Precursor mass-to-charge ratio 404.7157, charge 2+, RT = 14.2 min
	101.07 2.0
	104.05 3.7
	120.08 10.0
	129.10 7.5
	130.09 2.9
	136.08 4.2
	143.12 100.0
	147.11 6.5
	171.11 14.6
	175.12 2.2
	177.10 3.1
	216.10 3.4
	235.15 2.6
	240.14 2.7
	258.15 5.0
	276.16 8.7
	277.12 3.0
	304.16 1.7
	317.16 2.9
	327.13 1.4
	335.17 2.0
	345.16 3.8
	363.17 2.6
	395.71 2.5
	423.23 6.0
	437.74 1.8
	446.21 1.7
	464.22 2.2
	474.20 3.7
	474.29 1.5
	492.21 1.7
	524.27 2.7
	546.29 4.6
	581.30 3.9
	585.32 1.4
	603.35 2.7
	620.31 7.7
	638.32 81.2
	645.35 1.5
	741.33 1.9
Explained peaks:
- y1, 147.11
- y2, 276.16
- y3, 423.23
- y4, 524.27
- y5, 581.30
- y6, 638.32
- b2, 171.11
- y1-H2O, 129.10
- y1-NH3, 130.09
- y2-H2O, 258.15
- y6-H2O, 620.31
- a2, 143.12
- precursor-H2O^2, 395.71
- internal-GGT, 216.10
- internal-FE, 277.12
- internal-GGTF, 363.17
- immonium F, 120.08
Peptide: GIGGTFEK
How sure: 0.99
Mods: none
Formula: C36H57N9O12
Explained intensity: 82%
Cleavages seen: 6 of 7
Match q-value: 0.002
Peptide ends: one end was not made by the enzyme

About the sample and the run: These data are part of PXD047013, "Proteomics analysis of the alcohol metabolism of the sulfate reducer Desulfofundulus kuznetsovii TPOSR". Biological source: Desulfofundulus sp. TPOSR. The sample: strain: TPOSR (DSM 110707); genome: GCF_011393055.1; material: cells; time: mid-exponential phase. The proteins had been digested by trypsin. Which instrument and fragmentation? Orbitrap Exploris 480 and HCD.